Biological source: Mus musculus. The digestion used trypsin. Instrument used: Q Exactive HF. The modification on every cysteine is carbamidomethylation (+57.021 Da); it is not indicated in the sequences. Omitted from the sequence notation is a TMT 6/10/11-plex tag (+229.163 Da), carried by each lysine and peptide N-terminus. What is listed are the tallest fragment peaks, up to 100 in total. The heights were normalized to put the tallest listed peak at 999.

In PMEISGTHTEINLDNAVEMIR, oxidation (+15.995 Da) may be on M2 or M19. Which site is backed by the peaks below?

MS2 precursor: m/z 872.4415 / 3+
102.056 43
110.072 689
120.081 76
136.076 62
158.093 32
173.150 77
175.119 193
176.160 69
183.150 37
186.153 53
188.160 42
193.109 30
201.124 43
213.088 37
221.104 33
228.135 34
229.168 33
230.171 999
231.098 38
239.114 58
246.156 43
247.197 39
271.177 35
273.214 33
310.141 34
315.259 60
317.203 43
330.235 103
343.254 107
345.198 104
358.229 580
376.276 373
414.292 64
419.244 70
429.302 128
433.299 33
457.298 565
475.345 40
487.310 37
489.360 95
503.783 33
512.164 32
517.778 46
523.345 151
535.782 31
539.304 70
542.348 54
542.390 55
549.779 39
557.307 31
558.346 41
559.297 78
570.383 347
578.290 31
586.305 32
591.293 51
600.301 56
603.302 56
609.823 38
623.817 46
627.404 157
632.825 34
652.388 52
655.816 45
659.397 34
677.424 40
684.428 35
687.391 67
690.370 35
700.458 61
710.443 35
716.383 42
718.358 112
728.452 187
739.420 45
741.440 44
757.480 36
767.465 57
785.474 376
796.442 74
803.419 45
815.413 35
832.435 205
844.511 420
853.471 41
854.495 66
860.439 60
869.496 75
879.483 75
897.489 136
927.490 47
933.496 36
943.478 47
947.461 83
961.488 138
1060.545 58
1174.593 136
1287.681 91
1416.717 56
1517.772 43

The residue carrying it is M2: PM[+15.9949]EISGTHTEINLDNAVEMIR. Judged by y7 at 832.435, b7 at 961.488 and y10 at 1174.593, the fit is to M2 and not to M19.

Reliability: 0.85
Next best: P[+15.9949]MEISGTHTEINLDNAVEMIR, probability 0.10
Peak annotations for the leading candidate:
- 102.056: imm. E
- 110.072: imm. H
- 158.093: y1-17
- 175.119: y1
- 230.171: tag ion
- 271.177: y2-17
- 419.244: y3
- 539.304: b3-64
- 549.779: b8(2+)
- 591.293: b9-18(2+)
- 600.301: b9(2+)
- 603.302: b3
- 652.388: b4-64
- 655.816: b10-18(2+)
- 716.383: b4
- 739.420: b5-64
- 796.442: b6-64
- 803.419: b5
- 815.413: y7-17
- 832.435: y7
- 860.439: b6
- 897.489: b7-64
- 933.496: a7
- 943.478: b7-18
- 947.461: y8
- 961.488: b7
- 1060.545: y9
- 1174.593: y10
- 1287.681: y11
- 1416.717: y12
- 1517.772: y13